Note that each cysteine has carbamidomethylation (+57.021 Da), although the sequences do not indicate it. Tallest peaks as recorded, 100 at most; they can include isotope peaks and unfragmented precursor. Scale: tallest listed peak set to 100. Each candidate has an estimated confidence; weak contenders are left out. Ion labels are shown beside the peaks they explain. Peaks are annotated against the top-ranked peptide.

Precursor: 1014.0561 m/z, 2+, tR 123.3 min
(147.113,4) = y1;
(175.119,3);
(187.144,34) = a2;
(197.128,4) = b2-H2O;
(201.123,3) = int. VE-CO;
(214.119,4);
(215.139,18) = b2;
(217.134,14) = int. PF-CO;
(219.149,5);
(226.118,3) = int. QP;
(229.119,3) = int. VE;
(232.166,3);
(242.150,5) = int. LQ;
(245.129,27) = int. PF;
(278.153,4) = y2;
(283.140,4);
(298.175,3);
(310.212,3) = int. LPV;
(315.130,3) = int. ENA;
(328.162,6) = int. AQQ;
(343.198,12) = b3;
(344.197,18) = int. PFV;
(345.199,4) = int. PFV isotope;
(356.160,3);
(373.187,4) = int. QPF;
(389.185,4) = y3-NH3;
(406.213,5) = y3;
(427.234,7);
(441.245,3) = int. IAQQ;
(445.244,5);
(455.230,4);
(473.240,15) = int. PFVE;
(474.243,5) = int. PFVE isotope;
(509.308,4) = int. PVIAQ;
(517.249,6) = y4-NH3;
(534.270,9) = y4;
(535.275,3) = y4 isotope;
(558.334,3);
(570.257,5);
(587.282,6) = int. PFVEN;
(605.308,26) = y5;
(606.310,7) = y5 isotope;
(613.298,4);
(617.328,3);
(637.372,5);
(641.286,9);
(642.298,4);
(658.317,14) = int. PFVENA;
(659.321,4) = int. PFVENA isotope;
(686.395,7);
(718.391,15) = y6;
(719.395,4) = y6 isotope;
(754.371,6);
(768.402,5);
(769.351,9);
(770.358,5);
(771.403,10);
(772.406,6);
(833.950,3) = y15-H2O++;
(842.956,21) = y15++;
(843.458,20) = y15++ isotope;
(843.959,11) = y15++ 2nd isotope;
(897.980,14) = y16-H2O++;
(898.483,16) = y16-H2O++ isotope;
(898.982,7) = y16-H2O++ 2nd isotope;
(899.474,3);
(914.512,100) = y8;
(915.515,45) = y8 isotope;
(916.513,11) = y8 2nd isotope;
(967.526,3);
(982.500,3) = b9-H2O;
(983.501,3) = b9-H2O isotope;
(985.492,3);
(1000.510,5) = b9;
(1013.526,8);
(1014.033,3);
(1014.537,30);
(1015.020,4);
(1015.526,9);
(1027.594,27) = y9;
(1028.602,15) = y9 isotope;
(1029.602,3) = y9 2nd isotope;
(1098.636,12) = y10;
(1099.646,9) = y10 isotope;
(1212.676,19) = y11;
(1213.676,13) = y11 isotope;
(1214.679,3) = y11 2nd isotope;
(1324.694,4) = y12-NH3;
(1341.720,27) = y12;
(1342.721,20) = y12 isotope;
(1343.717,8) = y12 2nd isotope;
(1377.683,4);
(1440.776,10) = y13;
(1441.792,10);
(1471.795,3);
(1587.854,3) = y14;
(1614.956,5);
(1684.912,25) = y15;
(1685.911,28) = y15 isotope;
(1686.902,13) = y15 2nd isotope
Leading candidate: TLQPFVENALPVIAQQMK - 0.99
Mods: none
Elemental formula: C92H151N23O26S
Calculated monoisotopic mass: 2026.0921 Da
Precursor error: +2.7 ppm
Explained intensity: 79%
Protein: Importin N-terminal domain-containing protein (NEMVEDRAFT_v1g182805, A7RWP4)

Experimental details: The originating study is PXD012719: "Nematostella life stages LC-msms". The sample was taken from Nematostella vectensis. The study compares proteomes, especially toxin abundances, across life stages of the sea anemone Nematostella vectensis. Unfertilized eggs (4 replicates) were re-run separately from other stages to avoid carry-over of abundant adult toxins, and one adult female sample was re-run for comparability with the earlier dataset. Protease: trypsin. Data were collected with HCD fragmentation on Q Exactive.